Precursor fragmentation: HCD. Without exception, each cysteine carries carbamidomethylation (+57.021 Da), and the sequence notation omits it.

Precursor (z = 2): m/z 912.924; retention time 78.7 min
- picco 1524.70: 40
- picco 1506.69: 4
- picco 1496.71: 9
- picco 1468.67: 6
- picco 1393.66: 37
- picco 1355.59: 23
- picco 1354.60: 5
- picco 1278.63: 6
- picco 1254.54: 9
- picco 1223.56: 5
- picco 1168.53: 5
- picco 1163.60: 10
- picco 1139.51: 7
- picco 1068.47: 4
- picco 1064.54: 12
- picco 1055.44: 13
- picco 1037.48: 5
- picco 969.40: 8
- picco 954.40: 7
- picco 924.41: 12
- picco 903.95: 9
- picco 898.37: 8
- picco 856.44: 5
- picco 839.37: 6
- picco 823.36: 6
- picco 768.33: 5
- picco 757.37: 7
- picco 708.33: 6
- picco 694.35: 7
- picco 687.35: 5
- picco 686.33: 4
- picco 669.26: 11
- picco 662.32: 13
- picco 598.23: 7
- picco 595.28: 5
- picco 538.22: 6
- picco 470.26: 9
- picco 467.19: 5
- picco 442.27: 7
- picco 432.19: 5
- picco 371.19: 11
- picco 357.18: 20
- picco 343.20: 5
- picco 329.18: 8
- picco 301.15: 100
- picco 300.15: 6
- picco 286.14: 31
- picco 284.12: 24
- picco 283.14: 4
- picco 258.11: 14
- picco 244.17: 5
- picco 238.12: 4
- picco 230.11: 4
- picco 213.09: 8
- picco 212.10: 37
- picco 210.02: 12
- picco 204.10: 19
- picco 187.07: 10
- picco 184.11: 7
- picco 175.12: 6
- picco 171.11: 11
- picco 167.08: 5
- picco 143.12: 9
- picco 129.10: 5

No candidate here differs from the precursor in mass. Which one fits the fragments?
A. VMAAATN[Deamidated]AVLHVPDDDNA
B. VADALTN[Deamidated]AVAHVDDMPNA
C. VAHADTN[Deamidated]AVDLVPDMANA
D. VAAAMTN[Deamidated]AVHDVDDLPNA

Result: B, VADALTN[Deamidated]AVAHVDDMPNA.

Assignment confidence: 0.99
Peak identities: a2 at 143.12; b2 at 171.11; internal-PN-CO at 184.11; y2-NH3 at 187.07; y2 at 204.10; internal-PN at 212.10; internal-ADA at 258.11; y3-H2O at 283.14; y3-NH3 at 284.12; b3 at 286.14; internal-DAL at 300.15; y3 at 301.15; a4 at 329.18; b4 at 357.18; internal-ADAL at 371.19; y4 at 432.19; a5 at 442.27; internal-HVDD at 467.19; b5 at 470.26; b7 at 686.33; b8 at 757.37; b9 at 856.44; y8 at 898.37; y9 at 969.40; b11 at 1064.54; y10 at 1068.47; y11 at 1139.51; b12 at 1163.60; y12 at 1254.54; b13 at 1278.63; y13 at 1355.59; b14 at 1393.66; y14 at 1468.67; a15 at 1496.71; b15-H2O at 1506.69; b15 at 1524.70